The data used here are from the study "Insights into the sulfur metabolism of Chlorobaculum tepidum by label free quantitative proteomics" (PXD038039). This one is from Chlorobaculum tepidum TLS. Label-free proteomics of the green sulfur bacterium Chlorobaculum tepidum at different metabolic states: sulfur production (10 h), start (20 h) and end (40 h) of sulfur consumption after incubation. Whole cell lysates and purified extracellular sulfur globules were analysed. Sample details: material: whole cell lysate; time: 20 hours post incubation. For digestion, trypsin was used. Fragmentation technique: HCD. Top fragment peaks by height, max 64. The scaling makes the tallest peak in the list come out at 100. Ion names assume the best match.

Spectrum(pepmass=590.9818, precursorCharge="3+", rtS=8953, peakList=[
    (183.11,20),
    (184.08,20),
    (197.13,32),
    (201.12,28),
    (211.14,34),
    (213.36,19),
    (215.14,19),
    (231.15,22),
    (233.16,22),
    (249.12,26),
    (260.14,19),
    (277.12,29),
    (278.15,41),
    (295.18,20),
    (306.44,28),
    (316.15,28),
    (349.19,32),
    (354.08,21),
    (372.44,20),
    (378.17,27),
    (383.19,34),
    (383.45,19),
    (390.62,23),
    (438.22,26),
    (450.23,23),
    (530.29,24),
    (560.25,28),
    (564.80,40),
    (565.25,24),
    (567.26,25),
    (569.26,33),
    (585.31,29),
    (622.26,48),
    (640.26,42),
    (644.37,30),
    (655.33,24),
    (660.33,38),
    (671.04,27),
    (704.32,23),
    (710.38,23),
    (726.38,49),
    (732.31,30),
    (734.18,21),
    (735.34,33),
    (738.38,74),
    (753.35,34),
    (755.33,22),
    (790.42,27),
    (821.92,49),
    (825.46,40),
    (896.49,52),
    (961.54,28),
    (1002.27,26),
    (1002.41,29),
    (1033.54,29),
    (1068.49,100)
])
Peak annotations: 738.38 = b6; 896.49 = y8; 726.38 = y6; 821.92 = y14(2+); 278.15 = y2; 825.46 = y7; 564.80 = b10-H2O(2+); 349.19 = y3; 585.31 = prec-NH3(3+); 1033.54 = y9; 438.22 = b7(2+); 655.33 = b11(2+)
Likeliest peptide: KFEYGLHAVTYLAMK
Confidence in the match: secure
Calculated monoisotopic mass: 1769.9175 Da
Mass error: +3.4 ppm
Share of listed intensity explained: 28%
Backbone bonds with an ion: 8 of 14
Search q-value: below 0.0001
Order not shown by the fragments: F2-L6, T10-Y11, M14-K15